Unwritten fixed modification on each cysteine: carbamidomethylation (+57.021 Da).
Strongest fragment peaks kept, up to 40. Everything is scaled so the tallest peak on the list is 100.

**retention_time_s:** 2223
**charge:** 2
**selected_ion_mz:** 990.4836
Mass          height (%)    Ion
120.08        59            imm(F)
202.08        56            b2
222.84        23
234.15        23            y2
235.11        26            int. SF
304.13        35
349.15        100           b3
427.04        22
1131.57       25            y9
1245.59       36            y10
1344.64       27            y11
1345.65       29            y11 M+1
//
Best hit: NSFSSIVNYSIEYELSK [90%]
Molecular formula: C89H134N20O31; Calculated mass: 1978.9524 Da; Matched intensity: 83%; Cleavages seen: 6 of 16; Measured neutral mass: 1978.953 Da; Order not fixed by the main ion series: N1-S2, S4-I6, Y9-L15, S16-K17

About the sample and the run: Sample from Anncaliia algerae. The digestion used trypsin. Fragmentation was carried out by HCD, with Q Exactive HF as the instrument.